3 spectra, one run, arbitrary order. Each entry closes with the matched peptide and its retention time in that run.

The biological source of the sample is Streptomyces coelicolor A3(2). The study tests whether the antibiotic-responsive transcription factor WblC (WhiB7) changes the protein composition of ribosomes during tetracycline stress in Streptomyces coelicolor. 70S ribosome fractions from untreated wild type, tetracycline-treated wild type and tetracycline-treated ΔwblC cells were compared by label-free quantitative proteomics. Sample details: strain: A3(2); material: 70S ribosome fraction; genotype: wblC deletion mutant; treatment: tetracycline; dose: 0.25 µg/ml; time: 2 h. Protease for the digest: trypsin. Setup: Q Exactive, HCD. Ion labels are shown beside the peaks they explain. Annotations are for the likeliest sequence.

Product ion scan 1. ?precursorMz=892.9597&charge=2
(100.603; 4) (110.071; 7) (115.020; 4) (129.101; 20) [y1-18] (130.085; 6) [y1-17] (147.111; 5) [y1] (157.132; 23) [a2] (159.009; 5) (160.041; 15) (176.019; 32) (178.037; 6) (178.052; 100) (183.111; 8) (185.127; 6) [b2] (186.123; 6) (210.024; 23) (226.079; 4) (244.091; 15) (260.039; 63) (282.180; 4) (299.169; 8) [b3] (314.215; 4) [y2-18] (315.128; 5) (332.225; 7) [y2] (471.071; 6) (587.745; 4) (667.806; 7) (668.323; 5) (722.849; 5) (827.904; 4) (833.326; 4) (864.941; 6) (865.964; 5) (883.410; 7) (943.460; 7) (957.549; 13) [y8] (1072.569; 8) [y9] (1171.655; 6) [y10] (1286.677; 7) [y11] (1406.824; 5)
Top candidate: ALNEADVDNNRGALK(cam)K [0.90]
Retention time: 13.1 min

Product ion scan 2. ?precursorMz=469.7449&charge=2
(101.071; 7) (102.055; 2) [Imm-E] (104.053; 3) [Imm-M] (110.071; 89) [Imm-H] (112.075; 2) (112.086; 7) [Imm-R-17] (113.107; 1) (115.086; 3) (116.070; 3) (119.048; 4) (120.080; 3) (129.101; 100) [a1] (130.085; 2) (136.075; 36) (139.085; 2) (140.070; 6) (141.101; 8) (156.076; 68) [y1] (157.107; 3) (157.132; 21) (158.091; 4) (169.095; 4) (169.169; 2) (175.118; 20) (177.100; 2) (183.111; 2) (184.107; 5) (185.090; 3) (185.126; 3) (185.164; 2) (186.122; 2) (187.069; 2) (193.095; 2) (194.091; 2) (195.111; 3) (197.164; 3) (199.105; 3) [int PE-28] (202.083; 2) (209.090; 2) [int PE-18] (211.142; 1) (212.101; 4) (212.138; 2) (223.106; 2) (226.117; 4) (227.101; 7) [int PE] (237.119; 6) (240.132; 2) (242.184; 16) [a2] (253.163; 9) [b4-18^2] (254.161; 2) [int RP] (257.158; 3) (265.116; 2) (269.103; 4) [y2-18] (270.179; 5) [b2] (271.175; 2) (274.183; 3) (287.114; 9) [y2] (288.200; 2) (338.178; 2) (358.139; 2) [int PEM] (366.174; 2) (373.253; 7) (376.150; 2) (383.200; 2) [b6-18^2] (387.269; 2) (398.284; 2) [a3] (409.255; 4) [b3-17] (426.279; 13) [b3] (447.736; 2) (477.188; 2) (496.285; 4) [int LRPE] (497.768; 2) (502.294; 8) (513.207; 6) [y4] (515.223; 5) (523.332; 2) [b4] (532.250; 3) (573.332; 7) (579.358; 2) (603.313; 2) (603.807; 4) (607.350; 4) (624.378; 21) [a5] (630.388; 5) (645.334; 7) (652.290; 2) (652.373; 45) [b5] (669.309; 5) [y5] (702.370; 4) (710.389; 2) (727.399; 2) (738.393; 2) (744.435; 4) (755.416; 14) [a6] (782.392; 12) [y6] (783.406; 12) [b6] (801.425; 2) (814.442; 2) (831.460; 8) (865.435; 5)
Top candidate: (cam)-VLRPEMH [0.85]
Retention time: 15.6 min

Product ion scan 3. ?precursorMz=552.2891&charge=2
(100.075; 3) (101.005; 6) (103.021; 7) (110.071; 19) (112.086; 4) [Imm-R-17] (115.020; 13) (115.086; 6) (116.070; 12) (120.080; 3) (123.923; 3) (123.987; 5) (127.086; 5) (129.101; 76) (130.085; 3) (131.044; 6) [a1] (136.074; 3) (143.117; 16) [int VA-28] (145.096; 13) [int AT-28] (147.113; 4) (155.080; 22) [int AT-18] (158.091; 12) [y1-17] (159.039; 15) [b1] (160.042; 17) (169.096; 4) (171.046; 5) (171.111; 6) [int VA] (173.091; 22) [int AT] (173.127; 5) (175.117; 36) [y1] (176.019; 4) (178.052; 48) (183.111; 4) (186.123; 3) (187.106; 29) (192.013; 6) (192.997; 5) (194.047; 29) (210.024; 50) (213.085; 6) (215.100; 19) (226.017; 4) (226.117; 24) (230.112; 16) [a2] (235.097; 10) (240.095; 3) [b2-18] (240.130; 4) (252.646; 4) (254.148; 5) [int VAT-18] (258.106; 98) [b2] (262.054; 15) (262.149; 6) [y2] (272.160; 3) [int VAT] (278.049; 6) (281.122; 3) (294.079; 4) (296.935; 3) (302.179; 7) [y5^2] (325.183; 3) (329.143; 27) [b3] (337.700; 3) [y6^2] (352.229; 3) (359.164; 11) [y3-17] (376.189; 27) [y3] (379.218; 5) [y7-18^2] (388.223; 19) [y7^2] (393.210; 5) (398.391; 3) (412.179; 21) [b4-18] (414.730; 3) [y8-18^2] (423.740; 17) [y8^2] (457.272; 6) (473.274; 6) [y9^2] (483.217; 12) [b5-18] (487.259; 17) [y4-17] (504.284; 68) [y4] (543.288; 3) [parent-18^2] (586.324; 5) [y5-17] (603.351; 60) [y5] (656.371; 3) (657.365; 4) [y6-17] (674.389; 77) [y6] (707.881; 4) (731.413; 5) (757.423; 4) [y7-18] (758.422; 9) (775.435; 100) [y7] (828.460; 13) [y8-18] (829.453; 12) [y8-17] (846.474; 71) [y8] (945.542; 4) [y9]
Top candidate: (carb)-DVATAVKNSR [0.90]
Retention time: 16.3 min